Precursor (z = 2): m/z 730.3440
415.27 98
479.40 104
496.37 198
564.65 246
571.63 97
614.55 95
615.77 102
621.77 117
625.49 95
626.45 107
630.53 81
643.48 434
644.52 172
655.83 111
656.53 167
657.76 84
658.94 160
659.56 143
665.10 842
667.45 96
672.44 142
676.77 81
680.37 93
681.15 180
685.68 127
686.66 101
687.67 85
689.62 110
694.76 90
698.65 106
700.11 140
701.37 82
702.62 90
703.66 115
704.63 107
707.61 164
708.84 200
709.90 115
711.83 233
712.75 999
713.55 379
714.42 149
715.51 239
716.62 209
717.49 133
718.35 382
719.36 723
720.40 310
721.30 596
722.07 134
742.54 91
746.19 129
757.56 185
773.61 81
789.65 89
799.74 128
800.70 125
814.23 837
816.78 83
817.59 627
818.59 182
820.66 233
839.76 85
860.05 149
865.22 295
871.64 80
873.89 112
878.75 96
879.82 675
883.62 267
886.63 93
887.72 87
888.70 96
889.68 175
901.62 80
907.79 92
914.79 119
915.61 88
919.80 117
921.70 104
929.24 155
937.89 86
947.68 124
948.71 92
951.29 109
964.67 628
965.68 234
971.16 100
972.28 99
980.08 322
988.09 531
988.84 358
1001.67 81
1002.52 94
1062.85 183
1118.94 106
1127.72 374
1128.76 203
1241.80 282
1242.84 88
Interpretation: QELAEM[Oxidation]VFYNSI
Confidence in the match: 99%
Modified residues: oxidation on M6
Precursor mass error: +2.3 ppm
Matched intensity: 25%
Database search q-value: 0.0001
Neutral mass: 1458.673 Da
Residues whose order the peaks leave open: Q1-E5, S11-I12
Peak annotations: 496.37 is y4, 643.48 is y5, 742.54 is y6, 889.68 is y7, 718.35 is b6, 817.59 is b7, 964.67 is b8, 1127.72 is b9, 1241.80 is b10, 479.40 is y4-NH3, 625.49 is y5-H2O, 626.45 is y5-NH3, 721.30 is precursor-H2O(2+), 644.52 is y5 13C, 818.59 is b7 13C, 965.68 is b8 13C, 1128.76 is b9 13C, 1242.84 is b10 13C

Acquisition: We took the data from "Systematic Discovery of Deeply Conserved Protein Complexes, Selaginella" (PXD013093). Derived from Selaginella moellendorffii. Conditions of this sample: run type: fraction series; material: green tissue; extract: native protein extract, size exclusion chromatography; fraction: SEC fraction 20. The protein sample was treated with trypsin for digestion. Acquired on Orbitrap Fusion Lumos. Low-resolution MS/MS; allow 0.5 m/z on fragment masses.